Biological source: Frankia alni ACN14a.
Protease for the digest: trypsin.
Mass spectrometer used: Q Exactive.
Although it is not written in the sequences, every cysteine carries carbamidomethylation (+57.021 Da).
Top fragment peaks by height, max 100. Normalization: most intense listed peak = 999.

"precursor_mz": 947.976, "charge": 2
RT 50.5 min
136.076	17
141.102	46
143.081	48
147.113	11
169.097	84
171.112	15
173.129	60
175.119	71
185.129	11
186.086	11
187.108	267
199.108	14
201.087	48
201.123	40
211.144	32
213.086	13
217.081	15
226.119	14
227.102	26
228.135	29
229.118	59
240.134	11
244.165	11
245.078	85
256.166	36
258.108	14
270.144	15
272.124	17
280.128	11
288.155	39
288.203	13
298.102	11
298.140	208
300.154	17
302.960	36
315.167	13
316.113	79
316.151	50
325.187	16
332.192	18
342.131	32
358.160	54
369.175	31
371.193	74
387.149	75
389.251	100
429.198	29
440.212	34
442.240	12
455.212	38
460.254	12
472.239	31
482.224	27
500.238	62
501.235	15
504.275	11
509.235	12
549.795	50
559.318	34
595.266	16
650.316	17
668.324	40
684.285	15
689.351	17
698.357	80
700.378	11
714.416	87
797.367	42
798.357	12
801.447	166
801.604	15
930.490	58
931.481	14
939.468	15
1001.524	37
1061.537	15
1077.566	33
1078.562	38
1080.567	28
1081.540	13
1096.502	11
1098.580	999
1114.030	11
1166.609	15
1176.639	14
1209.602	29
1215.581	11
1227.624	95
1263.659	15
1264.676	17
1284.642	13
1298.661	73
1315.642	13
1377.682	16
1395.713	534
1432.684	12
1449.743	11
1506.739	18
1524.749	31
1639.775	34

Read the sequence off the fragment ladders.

The 2+ precursor ion, m/z 947.976, has neutral mass 1893.937 Da.

Start at 19.018 (water plus a proton) and follow the y series from the C-terminus:
y1 175.119: +156.101 = R
y2 288.203: +113.084 = L/I
y3 389.251: +101.048 = T
y4 504.275: +115.024 = D
y6 714.416: +210.141 = maybe L/I + P; order not shown
y7 801.447: +87.031 = S
y8 930.490: +129.043 = E
y9 1001.524: +71.034 = A
y10 1098.580: +97.056 = P
y11 1227.624: +129.044 = E
y12 1298.661: +71.037 = A
y13 1395.713: +97.052 = P
y14 1524.749: +129.036 = E
y15 1639.775: +115.026 = D
Going from the last y ion to the whole peptide (MH+): 255.17 = maybe R + V; order not shown

Here is the b series, read from the N-terminus and starting from a proton (1.007):
b2 143.081: +142.074 = a gap consistent with A + A
b3 256.166: +113.085 = L/I
b4 371.193: +115.027 = D
b5 500.238: +129.045 = E
b7 668.324: +168.086 = maybe A + P; order not shown
b8 797.367: +129.043 = E

Partial sequence: [142.074]LDEPAEPAES[210.141]DTLR. Leu and Ile weigh the same, so both are written L.

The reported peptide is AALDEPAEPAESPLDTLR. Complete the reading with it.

142.074: AA, 142.074 by calculation
210.141: PL, 210.137 by calculation
Total: 1893.932 Da calculated, 1893.937 Da from the precursor.

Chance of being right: 0.99
Identified fragments: 141.102 [int(PA-CO)] | 143.081 [b2] | 169.097 [int(PA)] | 175.119 [y1] | 185.129 [int(AL)] | 199.108 [int(EP-CO)] | 201.087 [int(AE)] | 211.144 [int(PL)] | 217.081 [int(ES)] | 227.102 [int(EP)] | 229.118 [int(LD)] | 245.078 [int(DE)] | 256.166 [b3] | 280.128 [int(EPA-H2O)] | 288.203 [y2] | 298.140 [int(EPA)] | 300.154 [int(ALD)] | 342.131 [int(DEP)] | 358.160 [int(LDE)] | 369.175 [int(AEPA)] | 371.193 [b4] | 389.251 [y3] | 429.198 [int(ALDE)] | 455.212 [int(LDEP)] | 472.239 [a5] | 482.224 [b5-H2O] | 500.238 [b5] | 504.275 [y4] | 549.795 [y10 2+] | 650.316 [b7-H2O] | 668.324 [b7] | 689.351 [y13-H2O 2+] | 698.357 [y13 2+] | 714.416 [y6] | 797.367 [b8] | 801.447 [y7] | 930.490 [y8] | 939.468 [parent-NH3 2+] | 1001.524 [y9] | 1080.567 [y10-H2O] | 1098.580 [y10] | 1209.602 [y11-H2O] | 1227.624 [y11] | 1298.661 [y12] | 1395.713 [y13] | 1506.739 [y14-H2O] | 1524.749 [y14] | 1639.775 [y15]
Another precursor seems to contribute: SLDEGQSVQFEIVQGQK (2+), giving 147.113 [y1] | 201.123 [b2] | 316.151 [b3] | 332.192 [y3] | 460.254 [y4] | 559.318 [y5]